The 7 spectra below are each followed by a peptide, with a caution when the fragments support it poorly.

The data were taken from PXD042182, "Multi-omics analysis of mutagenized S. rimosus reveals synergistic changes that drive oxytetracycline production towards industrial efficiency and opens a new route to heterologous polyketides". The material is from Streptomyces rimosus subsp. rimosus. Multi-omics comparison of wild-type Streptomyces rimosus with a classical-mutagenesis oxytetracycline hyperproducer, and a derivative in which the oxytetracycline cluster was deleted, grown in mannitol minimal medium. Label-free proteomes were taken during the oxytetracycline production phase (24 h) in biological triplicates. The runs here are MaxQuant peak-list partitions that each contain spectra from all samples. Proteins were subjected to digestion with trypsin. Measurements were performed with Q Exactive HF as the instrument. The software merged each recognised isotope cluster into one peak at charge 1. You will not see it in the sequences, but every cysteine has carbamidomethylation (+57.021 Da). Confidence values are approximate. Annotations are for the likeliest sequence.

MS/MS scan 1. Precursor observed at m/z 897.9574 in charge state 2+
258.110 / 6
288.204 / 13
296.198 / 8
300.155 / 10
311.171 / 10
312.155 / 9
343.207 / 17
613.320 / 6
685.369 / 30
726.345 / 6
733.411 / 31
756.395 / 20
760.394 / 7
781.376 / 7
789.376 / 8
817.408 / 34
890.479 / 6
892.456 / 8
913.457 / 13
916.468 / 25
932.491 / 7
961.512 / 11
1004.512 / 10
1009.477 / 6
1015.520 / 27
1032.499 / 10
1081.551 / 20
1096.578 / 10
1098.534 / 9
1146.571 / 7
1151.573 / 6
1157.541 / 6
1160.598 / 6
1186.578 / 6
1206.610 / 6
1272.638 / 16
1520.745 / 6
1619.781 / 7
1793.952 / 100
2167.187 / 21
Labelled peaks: none
Possible peptides: no peptide assigned

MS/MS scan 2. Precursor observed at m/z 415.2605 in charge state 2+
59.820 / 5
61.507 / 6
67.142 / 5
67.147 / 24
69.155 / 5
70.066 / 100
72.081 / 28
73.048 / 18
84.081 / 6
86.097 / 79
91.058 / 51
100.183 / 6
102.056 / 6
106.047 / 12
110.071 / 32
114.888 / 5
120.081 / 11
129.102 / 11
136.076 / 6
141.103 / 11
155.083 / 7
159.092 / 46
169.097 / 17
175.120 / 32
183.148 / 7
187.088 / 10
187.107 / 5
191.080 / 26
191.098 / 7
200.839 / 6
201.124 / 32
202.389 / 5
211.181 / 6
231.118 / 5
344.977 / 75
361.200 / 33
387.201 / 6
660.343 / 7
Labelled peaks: none
Possible peptides: no confident match

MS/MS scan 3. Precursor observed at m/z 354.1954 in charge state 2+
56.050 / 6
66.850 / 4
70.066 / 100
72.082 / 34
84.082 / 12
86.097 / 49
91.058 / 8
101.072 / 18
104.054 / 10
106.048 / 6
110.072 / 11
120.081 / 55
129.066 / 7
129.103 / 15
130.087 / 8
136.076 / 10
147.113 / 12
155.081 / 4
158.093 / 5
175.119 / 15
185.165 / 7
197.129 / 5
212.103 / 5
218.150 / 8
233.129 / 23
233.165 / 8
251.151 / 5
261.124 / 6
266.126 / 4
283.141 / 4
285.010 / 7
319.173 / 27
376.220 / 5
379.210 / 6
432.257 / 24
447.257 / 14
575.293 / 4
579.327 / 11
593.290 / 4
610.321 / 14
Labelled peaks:
y1 +R	175.119
y3 +SG	319.173
y4 +L	432.257
y5 +F	579.327
b2 +GA	129.066
y1-NH3	158.093
a2	101.072
imm. L/I	86.097
imm. F	120.081
Possible peptides:
  GAFLSGR (prob. 0.60)
  another sequence or form (prob. 0.40)

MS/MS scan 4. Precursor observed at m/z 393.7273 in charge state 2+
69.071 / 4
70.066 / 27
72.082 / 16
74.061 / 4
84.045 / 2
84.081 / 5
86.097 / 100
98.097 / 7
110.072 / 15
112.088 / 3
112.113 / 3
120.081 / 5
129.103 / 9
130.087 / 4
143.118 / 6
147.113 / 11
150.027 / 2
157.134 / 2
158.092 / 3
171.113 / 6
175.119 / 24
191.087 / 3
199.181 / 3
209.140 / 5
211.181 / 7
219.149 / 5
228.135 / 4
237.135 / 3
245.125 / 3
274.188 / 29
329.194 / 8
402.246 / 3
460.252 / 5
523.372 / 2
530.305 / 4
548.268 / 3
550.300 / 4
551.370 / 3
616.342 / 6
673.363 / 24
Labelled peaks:
y1 +R	175.119
y2 +V	274.188
y4 +AD	460.252
y6 +GV	616.342
y7 +G	673.363
b2 +IG	171.113
b3 +G	228.135
y1-NH3	158.092
a2	143.118
imm. V	72.082
imm. L/I	86.097
imm. R-NH3	112.088
Possible peptides:
  IGGVADVR (prob. 0.90)

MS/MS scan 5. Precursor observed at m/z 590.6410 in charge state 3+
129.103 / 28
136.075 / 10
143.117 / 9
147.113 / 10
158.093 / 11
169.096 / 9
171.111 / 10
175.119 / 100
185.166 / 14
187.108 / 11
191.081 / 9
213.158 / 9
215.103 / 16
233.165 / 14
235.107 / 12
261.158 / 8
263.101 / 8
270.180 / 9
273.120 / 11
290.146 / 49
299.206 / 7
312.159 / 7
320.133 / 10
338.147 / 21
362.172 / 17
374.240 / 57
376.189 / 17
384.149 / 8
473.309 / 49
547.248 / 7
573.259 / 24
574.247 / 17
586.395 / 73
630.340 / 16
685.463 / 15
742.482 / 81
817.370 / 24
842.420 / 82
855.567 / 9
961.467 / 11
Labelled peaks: none
Possible peptides: unassigned

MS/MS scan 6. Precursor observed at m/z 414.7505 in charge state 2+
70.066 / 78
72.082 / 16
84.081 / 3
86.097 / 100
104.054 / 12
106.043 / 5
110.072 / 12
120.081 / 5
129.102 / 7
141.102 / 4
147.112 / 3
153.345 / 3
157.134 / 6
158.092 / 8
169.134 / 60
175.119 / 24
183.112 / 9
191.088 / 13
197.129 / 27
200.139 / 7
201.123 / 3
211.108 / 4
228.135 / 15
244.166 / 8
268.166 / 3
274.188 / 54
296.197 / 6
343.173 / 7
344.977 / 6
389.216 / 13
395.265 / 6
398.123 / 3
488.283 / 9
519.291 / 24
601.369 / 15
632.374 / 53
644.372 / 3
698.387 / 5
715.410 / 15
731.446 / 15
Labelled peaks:
y1 +R	175.119
y2 +V	274.188
y3 +D	389.216
y4 +V	488.283
y5 +L	601.369
y6 +N	715.410
b2 +LN	228.135
y1-NH3	158.092
y6-NH3	698.387
b2-NH3	211.108
a2	200.139
imm. V	72.082
imm. L/I	86.097
Possible peptides:
  LNLVDVR (prob. 0.95)

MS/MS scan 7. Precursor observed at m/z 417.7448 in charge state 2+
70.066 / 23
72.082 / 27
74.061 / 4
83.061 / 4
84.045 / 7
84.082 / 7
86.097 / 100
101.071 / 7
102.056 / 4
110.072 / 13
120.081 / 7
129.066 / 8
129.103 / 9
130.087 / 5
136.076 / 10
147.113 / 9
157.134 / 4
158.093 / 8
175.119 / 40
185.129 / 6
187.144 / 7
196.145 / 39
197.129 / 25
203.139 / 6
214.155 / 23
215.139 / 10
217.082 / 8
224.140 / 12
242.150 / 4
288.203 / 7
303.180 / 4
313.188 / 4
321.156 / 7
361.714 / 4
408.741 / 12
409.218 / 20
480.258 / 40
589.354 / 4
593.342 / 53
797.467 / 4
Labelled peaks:
y1 +R	175.119
y3 +AY	409.218
y4 +A	480.258
y5 +L	593.342
b2 +QI	242.150
y1-NH3	158.093
y2-NH3	321.156
b2-H2O	224.140
a1	101.071
a2	214.155
parent-H2O²⁺	408.741
internal-LA-CO	157.134
internal-LA	185.129
imm. Q-NH3	84.045
imm. L/I	86.097
imm. Y	136.076
Possible peptides:
  QILAAYR (prob. 0.80)
  another sequence or form (prob. 0.20)